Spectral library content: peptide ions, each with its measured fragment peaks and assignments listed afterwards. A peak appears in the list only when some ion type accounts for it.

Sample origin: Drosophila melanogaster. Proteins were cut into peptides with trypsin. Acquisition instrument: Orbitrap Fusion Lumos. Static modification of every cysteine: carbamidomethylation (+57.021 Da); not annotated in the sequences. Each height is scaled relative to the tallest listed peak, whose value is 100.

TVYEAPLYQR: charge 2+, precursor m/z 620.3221
136.0751 9 imm(Y)
173.1281 35 a2
175.1179 1 y1
201.1230 14 b2
265.1181 6 int YE-CO
293.1133 14 int YE
374.2107 3 y6(2+)
466.2421 4 y3
493.2295 2 b4
546.2524 1 b5-H2O
579.3306 2 y4
659.3585 1 y5-NH3
676.3770 68 y5
730.3965 1 y6-NH3
747.4130 44 y6
858.4439 2 y7-H2O
876.4538 33 y7
1039.5161 100 y8
Est. probability: 99%

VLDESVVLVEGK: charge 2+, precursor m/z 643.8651
185.1643 33 a2
204.1335 4 y2
213.1590 15 b2
229.1186 2 int LD
245.0753 3 int DE
286.1757 1 int SVV
314.0986 2 int DES-H2O
315.1666 3 y3-H2O
328.1872 7 b3
332.1087 2 int DES
333.1761 8 y3
358.1589 1 int LDE
431.1781 2 int DESV
432.2456 8 y4
457.2292 2 b4
526.2451 3 b5-H2O
528.2988 1 y5-NH3
544.2562 1 b5
545.3298 12 y5
625.3207 4 b6-H2O
627.3642 2 y6-NH3
724.3890 2 b7-H2O
742.3948 4 b7
743.4599 8 y7
830.4946 21 y8
855.4703 2 b8
959.5374 20 y9
1057.5524 2 y10-NH3
1074.5602 100 y10
1187.6481 11 y11
Est. probability: 99%

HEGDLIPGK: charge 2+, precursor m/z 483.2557
110.0703 13 imm(H)
129.1014 12 y1-H2O
130.0856 5 y1-NH3
147.1119 15 y1
204.1337 17 y2
239.1137 6 a2
249.0987 3 b2-H2O
267.1084 16 b2
283.1753 6 y3-H2O
284.1590 5 y3-NH3
301.1868 100 y3
415.1848 4 int EGDL
439.1591 14 b4
474.7488 3 prec-NH3(2+)
552.2421 35 b5
637.3299 24 a6
647.3167 8 b6-H2O
665.3264 70 b6
699.3950 6 y7
828.4570 7 y8
Est. probability: 99%